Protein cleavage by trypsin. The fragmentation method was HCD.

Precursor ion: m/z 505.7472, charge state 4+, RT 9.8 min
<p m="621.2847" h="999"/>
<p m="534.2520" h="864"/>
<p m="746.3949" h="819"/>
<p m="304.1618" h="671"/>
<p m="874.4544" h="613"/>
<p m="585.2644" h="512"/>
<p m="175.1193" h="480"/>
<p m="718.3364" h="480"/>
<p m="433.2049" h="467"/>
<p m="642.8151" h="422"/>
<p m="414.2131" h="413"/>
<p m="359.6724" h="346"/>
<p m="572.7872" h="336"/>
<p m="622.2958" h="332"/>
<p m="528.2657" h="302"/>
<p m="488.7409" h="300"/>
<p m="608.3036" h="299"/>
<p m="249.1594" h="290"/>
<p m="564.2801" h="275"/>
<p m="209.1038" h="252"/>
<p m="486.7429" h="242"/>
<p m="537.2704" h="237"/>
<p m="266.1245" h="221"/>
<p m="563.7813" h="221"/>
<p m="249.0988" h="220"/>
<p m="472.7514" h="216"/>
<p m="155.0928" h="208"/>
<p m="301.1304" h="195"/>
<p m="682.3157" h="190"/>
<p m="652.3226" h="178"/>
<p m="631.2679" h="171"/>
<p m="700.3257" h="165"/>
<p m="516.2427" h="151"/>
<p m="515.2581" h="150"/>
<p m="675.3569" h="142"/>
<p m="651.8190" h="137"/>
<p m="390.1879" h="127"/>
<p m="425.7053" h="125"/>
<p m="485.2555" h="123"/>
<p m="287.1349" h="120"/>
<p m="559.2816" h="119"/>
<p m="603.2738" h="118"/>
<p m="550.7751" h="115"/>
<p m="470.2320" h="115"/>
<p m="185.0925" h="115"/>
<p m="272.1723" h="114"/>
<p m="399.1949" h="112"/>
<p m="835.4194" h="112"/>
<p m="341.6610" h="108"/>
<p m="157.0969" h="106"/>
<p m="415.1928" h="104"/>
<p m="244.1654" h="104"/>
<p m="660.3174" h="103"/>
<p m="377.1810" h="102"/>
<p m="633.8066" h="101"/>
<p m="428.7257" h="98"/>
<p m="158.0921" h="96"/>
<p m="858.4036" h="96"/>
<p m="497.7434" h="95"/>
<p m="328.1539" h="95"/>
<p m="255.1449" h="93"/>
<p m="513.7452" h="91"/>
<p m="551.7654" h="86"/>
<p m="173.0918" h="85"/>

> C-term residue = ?
Arginine, symbol R.

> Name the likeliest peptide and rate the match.
IYHAHVNHTAASPSTEER (0.99)

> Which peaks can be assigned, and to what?
157.0969 (int. SP-CO), 158.0921 (y1-NH3), 173.0918 (int. TA), 175.1193 (y1), 185.0925 (int. SP), 209.1038 (int. HA), 249.1594 (a2), 287.1349 (y2-NH3), 301.1304 (int. YH), 304.1618 (y2), 359.6724 (y6^2), 414.2131 (b3), 415.1928 (y3-H2O), 433.2049 (y3), 485.2555 (b4), 486.7429 (b8^2), 516.2427 (y4-H2O), 528.2657 (b9-H2O^2), 534.2520 (y4), 537.2704 (b9^2), 563.7813 (b10-H2O^2), 564.2801 (b10-H2O^2+i), 572.7872 (b10^2), 603.2738 (y5-H2O), 608.3036 (b11^2), 621.2847 (y5), 642.8151 (b12-H2O^2), 651.8190 (b12^2), 652.3226 (b12^2+i), 700.3257 (y6-H2O), 718.3364 (y6), 835.4194 (b7), 858.4036 (y8-H2O)

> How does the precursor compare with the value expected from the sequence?
The calculated m/z equals 505.7462; accordingly, the error equals +1.9 ppm.

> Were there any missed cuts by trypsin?
Count: 0.